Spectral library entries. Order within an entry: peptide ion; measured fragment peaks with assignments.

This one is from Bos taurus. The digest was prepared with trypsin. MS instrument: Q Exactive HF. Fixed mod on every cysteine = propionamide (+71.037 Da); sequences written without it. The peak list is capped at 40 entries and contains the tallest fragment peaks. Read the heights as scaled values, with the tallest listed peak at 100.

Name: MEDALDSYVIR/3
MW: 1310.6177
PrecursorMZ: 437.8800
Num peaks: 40
91.054 6
102.055 4 immonium E
104.053 28 immonium M
110.071 5
120.081 6
136.076 86 immonium Y
158.092 4 y1-NH3
159.076 4 internal-DA-CO
167.045 3
175.119 46 y1
185.164 6
187.071 7 internal-DA
194.141 4 y3²⁺
223.107 21 internal-SY-CO
233.095 10 a2
235.144 6 internal-YV-CO
245.077 4 internal-ED
251.103 4 internal-SY
261.091 17 b2
263.139 4 internal-YV
271.176 10 y2-NH3
275.670 5 y4²⁺
288.203 54 y2
298.102 3 internal-EDA-H2O
300.155 11 internal-DAL
316.113 10 internal-EDA
372.154 4
376.117 25 b3
387.271 100 y3
411.185 3
419.158 6 a4
447.152 22 b4
532.245 6 a5
550.335 35 y4
560.240 7 b5
637.366 29 y5
675.258 7 b6
734.385 11 y6-H2O
735.399 5
752.392 10 y6
ID confidence: very strong

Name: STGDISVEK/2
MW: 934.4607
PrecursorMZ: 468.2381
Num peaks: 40
70.066 26
72.081 27 immonium V
74.061 17 immonium T
84.045 12 immonium E-H2O
84.081 26 immonium K-NH3
86.097 45 immonium L/I
98.060 13
101.071 18
102.055 16 immonium E
110.072 14
116.071 63
120.081 82
129.066 8
129.102 27 y1-H2O
130.086 10 y1-NH3
136.075 8
143.081 65
147.113 35 y1
159.077 11 internal-TG
161.092 100 a2
171.077 18 b2-H2O
173.092 8
175.119 19
189.087 84 b2
200.103 9
212.968 31
258.144 10 y2-H2O
266.124 9
274.104 8 internal-TGD
276.156 17 y2
303.566 8
361.133 9 b4
375.222 11 y3
383.202 21
450.218 89
459.230 14 p-H2O²⁺
462.255 27 y4
575.338 25 y5
690.365 14 y6
747.388 79 y7
ID confidence: very strong

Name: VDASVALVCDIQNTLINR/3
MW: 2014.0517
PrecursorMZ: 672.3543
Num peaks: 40
147.059 30
157.134 32 internal-AL-CO
159.092 31
169.134 34
175.119 85 y1
185.129 28 internal-AL
185.165 39
201.123 28
215.103 42 b2
286.140 27 b3
289.161 50 y2
290.079 44 internal-CD
333.189 27
355.160 44 b4-H2O
396.693 46
402.247 63 y3
424.214 39
462.214 45
475.204 30
511.749 35
515.334 48 y4
519.271 70
551.293 36
557.295 29
616.378 50 y5
634.296 28
650.361 31
656.363 33 b7
730.423 100 y6
748.337 92
792.378 46
841.455 46 y7-NH3
858.475 97 y7
879.378 99
880.370 49
923.424 73
992.467 48
1022.490 64
1086.588 47 y9
1260.639 43 y10
ID confidence: strong

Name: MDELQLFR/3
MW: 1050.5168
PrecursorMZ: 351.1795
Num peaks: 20
84.045 38 immonium E-H2O
85.862 11
86.097 100 immonium L/I
101.060 25
101.071 17 immonium Q
117.771 12
120.081 14 immonium F
175.118 18 y1
195.382 11
208.699 11
245.078 18 internal-DE
247.074 26 b2
322.186 30 y2
376.118 22 b3
435.269 29 y3
470.094 13
526.884 12
546.299 28 y4-NH3
932.743 13
1080.569 14
ID confidence: very strong

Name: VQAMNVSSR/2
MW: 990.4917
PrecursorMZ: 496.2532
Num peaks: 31
70.066 11
72.081 93 immonium V
89.071 53
101.072 12 immonium Q
117.102 53
121.408 11
129.102 13
136.075 36
166.050 11
175.119 17 y1
183.076 48
200.102 69 internal-QA
211.107 29 b2-NH3
212.964 29
228.134 54 b2
261.086 14
271.141 14
278.112 14
299.172 13 b3
334.039 11
416.295 11
437.713 21 y8-H2O²⁺
448.245 13 y4
549.283 17
562.290 15 y5
693.335 22 y6
721.321 18
764.370 100 y7
765.364 21
792.362 82
793.355 19
ID confidence: very strong